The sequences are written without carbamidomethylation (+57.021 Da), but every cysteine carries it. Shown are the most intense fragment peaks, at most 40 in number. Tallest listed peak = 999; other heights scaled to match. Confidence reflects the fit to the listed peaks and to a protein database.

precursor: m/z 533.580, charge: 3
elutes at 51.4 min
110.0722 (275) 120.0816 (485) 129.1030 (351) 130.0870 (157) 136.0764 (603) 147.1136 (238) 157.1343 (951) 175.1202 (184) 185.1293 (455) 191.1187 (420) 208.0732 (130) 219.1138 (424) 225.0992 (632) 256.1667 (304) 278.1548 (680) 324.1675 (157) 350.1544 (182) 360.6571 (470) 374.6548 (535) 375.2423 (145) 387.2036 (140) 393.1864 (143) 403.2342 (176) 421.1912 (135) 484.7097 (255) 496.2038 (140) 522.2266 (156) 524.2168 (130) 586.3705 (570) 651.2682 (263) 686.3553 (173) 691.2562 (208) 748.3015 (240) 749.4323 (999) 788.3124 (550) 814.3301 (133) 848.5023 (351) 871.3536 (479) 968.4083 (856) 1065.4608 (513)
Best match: ALAFMPPGYEEDMK - 0.99
Elemental formula: C72H107N15O22S2
From protein: N-alpha-acetyltransferase 15, NatA auxiliary subunit (NAA15, Q9BXJ9)
Position in protein: 835-848
Protein's organism: Homo sapiens
Precursor neutral mass: 1597.718 Da
Fragment assignments:
| m/z | ion |
|---|---|
| 120.0816 | immonium F |
| 129.1030 | y1-H2O |
| 130.0870 | y1-NH3 |
| 136.0764 | immonium Y |
| 147.1136 | y1 |
| 157.1343 | a2 |
| 185.1293 | b2 |
| 191.1187 | internal-AF-CO |
| 219.1138 | internal-AF |
| 256.1667 | b3 |
| 278.1548 | y2 |
| 350.1544 | internal-AFM |
| 375.2423 | a4 |
| 393.1864 | y3 |
| 403.2342 | b4 |
| 484.7097 | y8++ |
| 522.2266 | y4 |
| 651.2682 | y5 |
| 691.2562 | internal-PGYEED |
| 814.3301 | y6 |
| 871.3536 | y7 |
| 968.4083 | y8 |
| 1065.4608 | y9 |

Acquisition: Sample origin: Homo sapiens. Which fragmentation method? HCD.